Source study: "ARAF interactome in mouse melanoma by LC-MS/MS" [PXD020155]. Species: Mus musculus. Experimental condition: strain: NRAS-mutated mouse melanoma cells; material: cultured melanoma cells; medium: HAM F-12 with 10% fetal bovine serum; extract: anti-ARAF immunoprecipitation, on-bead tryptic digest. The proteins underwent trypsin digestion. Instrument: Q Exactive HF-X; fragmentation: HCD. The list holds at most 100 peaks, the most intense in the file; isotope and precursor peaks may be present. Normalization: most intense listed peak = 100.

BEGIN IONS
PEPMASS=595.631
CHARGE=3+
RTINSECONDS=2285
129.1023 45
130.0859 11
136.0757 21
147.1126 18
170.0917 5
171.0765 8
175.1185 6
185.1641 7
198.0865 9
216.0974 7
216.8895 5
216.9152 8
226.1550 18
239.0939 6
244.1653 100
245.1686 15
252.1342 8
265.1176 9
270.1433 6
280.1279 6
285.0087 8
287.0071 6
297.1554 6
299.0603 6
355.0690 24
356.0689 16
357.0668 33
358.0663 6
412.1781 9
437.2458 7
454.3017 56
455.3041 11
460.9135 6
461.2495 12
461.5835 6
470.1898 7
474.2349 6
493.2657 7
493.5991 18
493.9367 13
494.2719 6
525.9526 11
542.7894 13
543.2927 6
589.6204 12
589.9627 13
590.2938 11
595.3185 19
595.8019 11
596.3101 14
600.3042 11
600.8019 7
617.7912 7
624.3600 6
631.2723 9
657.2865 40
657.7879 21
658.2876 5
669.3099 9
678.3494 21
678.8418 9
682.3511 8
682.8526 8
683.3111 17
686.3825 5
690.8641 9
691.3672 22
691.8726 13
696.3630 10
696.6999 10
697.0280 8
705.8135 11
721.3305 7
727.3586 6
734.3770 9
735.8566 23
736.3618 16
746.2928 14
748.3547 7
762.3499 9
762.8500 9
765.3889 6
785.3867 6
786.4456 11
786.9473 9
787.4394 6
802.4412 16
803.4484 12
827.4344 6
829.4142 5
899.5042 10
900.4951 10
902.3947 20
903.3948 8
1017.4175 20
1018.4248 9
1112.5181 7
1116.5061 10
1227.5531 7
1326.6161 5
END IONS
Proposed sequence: QSVDGVDSGRGTGDPLPK [0.99]
Mods: none | Formula: C73H121N23O29 | Backbone bonds with an ion: 8 of 17 | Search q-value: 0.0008 | Protein's organism: Mus musculus | Precursor neutral mass: 1783.871 Da | Residues the ladder does not order: Q1-S2, G5-V6, S8-D14, P15-L16
Peak labels: 129.1023 [y1-H2O]; 130.0859 [y1-NH3]; 147.1126 [y1]; 198.0865 [b2-H2O]; 216.0974 [b2]; 226.1550 [y2-H2O]; 244.1653 [y2]; 245.1686 [y2 isotope]; 297.1554 [b3-H2O]; 412.1781 [b4-H2O]; 454.3017 [y4]; 455.3041 [y4 isotope]; 470.1898 [b5-NH3]; 542.7894 [y11^2]; 543.2927 [y11^2 isotope]; 589.6204 [precursor-H2O^3]; 600.3042 [y12^2]; 600.8019 [y12^2 isotope]; 657.2865 [b14-H2O^2]; 657.7879 [b14-H2O^2 isotope]; 658.2876 [b14-H2O^2 2nd isotope]; 678.3494 [y14^2]; 705.8135 [b15-H2O^2]; 735.8566 [y15^2]; 736.3618 [y15^2 isotope]; 762.3499 [b16-H2O^2]; 762.8500 [b16-NH3^2]